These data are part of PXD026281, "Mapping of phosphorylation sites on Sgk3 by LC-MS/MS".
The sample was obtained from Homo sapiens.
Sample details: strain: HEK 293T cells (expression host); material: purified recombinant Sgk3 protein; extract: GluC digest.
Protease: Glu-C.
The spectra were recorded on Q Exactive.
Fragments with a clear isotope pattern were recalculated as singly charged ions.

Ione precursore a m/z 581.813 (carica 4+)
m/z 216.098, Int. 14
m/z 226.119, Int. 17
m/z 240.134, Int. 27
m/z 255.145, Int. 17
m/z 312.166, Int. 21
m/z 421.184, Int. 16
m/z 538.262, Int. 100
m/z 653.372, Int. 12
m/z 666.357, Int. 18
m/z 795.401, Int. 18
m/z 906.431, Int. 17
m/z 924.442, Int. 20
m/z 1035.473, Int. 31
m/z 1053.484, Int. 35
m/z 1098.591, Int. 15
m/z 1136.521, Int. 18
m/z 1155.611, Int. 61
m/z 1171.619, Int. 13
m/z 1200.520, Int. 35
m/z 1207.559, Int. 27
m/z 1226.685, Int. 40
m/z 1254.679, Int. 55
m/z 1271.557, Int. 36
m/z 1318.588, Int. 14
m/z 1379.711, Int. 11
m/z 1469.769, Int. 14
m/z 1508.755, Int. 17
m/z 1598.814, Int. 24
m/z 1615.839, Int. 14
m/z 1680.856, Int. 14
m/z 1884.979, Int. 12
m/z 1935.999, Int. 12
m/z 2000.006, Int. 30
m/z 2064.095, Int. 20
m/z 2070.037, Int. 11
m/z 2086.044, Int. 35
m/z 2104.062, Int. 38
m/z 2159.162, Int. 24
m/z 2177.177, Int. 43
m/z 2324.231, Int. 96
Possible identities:
#1 REKKAGSGKNDHAEKVAEKLE (prob. 90%)
Modified residues: none
Molecular formula: C97H166N32O34
Calculated monoisotopic mass: 2323.2244 Da
Intensity explained: 23%
Source protein: Ran-specific GTPase-activating protein (RANBP1, P43487)
Protein positions: 165-185
Protein's organism: Homo sapiens
Measured neutral mass: 2323.223 Da
Order not shown by the fragments: R1-D11, H12-A13, K15-E18
What each peak is:
b11: 1171.619
b13: 1379.711
b14: 1508.755
b18: 1935.999
b19: 2064.095
b20: 2177.177
b6-17: 653.372
b20-18: 2159.162
prec: 2324.231